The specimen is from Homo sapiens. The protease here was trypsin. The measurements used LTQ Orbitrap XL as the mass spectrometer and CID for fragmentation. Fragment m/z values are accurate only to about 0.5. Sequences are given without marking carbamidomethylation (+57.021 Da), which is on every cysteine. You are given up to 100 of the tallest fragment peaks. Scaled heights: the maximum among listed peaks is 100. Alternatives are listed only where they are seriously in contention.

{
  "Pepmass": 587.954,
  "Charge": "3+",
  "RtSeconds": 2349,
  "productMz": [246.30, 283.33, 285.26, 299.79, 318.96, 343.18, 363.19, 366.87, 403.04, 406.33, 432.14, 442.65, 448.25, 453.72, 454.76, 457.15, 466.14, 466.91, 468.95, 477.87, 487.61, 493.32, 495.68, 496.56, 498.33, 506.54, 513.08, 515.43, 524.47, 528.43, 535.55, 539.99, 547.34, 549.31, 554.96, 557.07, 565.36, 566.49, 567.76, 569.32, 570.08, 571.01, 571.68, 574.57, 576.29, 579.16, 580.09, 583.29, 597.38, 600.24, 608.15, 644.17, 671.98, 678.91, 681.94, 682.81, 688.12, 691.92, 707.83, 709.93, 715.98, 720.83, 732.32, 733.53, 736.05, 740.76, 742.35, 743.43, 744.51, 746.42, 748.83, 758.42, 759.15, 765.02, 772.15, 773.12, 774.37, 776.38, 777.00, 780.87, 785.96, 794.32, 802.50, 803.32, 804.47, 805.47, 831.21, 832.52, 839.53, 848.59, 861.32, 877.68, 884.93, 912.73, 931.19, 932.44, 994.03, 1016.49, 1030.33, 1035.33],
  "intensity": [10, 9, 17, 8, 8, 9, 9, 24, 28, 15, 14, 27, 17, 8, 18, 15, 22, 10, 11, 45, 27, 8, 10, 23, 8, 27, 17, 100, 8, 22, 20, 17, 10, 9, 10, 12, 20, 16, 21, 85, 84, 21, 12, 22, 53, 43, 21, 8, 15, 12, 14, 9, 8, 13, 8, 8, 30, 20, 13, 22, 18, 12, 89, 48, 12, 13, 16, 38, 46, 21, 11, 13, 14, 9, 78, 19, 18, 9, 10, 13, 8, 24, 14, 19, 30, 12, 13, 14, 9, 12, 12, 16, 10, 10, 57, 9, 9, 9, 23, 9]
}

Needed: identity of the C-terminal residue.
Lysine, K.

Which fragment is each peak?
y2: 246.30
y3: 406.33
y4: 569.32
y5: 732.32
b9: 931.19
b11^2: 597.38
b12^2: 678.91
b5 or b10^2: 515.43
b13^2 or b7: 759.15

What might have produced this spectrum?
SSLRAEDTAVYYCVK (prob. 99%)

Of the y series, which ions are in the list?
y2, y3, y4 and y5.

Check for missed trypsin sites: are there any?
Cleavage was missed after R4, for a total of 1.

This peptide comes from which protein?
Immunoglobulin heavy variable 3-64D (IGHV3-64D, A0A0J9YX35), residues 103 to 117.